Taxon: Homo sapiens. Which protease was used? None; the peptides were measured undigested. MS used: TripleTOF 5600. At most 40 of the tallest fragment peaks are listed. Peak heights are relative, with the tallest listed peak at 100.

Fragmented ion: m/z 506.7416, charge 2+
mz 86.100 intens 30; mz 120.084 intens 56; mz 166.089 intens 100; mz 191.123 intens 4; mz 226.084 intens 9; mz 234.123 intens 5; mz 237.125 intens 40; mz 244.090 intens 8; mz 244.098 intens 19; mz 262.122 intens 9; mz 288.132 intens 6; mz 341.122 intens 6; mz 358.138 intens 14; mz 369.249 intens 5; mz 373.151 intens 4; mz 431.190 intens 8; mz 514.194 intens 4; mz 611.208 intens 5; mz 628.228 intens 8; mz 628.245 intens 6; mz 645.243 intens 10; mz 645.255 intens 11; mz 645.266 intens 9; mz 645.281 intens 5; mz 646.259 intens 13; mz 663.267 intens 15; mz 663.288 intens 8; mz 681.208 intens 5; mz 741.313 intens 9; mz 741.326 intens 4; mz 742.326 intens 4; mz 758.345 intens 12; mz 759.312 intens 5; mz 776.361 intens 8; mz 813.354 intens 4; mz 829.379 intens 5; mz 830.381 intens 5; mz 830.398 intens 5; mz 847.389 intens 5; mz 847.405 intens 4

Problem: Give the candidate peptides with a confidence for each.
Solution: NENFGTLAF
Reliability: 0.99

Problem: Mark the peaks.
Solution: 166.089 = y1+, 226.084 = b2-H2O+, 234.123 = NF-CO internal, 237.125 = y2+, 244.090 = b2+, 262.122 = NF internal, 341.122 = b3-NH3+, 358.138 = b3+, 645.266 = b6-H2O+, 646.259 = b6-NH3+, 663.267 = b6+, 758.345 = b7-H2O+, 759.312 = b7-NH3+, 776.361 = b7+, 829.379 = b8-H2O+, 830.381 = b8-NH3+, 847.389 = b8+

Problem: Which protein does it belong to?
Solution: Methionine aminopeptidase 2 (METAP2, P50579), residues 407 to 415.

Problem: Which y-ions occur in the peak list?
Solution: y1 and y2.

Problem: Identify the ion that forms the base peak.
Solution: mz=166.089; ion=y1+; description=the last residue (F), charge 1+